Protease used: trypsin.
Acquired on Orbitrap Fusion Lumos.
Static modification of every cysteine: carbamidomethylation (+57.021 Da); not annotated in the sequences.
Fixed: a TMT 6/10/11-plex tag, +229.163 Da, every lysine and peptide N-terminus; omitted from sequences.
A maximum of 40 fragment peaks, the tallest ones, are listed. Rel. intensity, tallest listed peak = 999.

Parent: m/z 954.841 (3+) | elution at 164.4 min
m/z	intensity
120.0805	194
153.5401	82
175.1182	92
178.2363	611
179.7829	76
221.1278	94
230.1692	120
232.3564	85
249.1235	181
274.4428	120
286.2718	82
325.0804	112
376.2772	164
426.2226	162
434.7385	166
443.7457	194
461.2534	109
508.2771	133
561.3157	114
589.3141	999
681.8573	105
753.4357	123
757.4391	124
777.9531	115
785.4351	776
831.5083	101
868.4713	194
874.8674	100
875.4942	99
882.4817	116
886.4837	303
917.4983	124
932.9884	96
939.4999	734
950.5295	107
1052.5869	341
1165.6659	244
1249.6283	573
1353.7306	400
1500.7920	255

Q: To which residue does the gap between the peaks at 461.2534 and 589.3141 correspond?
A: Between the peaks lies a gap of 128.0607, matching glutamine (Q), for which the residue mass is 128.0586.

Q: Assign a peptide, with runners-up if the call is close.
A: {"SSGQPVTFTDIFGMLIGETLIHNR": "almost certain"}

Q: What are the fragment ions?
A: b4 589.3141 | b6 785.4351 | y8 939.4999 | b10 1249.6283 | y12 1353.7306 | y9 1052.5869 | b7 886.4837 | y13 1500.7920 | y10 1165.6659 | immonium F 120.0805 | b7-H2O 868.4713 | internal TF 249.1235 | y3 426.2226 | a6 757.4391 | y6 753.4357 | whole tag 230.1692 | y7 882.4817 | a4 561.3157 | b3 461.2534 | internal TF-CO 221.1278 | y1 175.1182

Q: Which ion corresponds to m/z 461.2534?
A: m/z 461.2534, ion b3, the first 3 residues (SSG), charge 1+.

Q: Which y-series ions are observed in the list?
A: y1, y3, y6, y7, y8, y9, y10, y12 and y13.

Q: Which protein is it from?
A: Phospholipase A2 (PLA2G4A, A0ABI7WBN1), residues 284 to 307.